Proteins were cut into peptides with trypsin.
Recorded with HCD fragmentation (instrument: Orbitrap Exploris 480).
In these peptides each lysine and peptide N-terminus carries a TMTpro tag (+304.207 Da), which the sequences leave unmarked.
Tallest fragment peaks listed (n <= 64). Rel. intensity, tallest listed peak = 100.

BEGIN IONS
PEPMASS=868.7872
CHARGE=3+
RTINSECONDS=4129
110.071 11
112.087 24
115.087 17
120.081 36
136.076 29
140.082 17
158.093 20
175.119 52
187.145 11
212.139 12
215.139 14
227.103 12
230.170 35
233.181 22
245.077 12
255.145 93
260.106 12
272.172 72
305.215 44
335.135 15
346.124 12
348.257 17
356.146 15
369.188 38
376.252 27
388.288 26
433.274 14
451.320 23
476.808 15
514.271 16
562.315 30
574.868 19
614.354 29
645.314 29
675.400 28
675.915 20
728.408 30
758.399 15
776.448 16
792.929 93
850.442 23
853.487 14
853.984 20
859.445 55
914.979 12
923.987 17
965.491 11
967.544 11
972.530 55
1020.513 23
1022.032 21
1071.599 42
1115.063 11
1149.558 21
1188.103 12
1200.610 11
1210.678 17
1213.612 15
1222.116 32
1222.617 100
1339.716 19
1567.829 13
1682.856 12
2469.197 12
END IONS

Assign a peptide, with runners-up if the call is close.
  AGELTEDEVERVITIMQNPR (0.99)

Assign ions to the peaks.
[(255.145, "y2-NH3"), (792.929, "y13++"), (272.172, "y2"), (972.530, "y8"), (859.445, "y7"), (175.119, "y1"), (305.215, "tag ion"), (1071.599, "y9"), (369.188, "y3-NH3"), (562.315, "b3"), (728.408, "y12++"), (614.354, "y10++"), (645.314, "y5"), (675.400, "b4"), (376.252, "b1"), (112.087, "imm. R-NH3"), (1020.513, "b7"), (850.442, "y14++"), (1022.032, "y17++"), (1149.558, "b8"), (158.093, "y1-NH3"), (1339.716, "y11-NH3"), (1210.678, "y10-NH3"), (923.987, "b14++"), (348.257, "a1"), (514.271, "y4"), (776.448, "b5"), (758.399, "y6"), (215.139, "int(LT)"), (433.274, "b2"), (1567.829, "y13-NH3"), (346.124, "int(TED)"), (245.077, "int(ED)"), (260.106, "int(MQ)"), (1682.856, "y14-NH3"), (965.491, "y16++"), (187.145, "int(LT-CO)"), (1115.063, "y19++")]

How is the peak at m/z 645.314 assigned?
m/z 645.314 is due to y5, that is, the last 5 residues (MQNPR), charge 1+.

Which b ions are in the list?
b1, b2, b3, b4, b5, b7, b8 and b14.

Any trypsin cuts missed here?
1, C-terminal to R11.

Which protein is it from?
Small ribosomal subunit protein uS13 (RPS18, P62269), residues 56 to 75.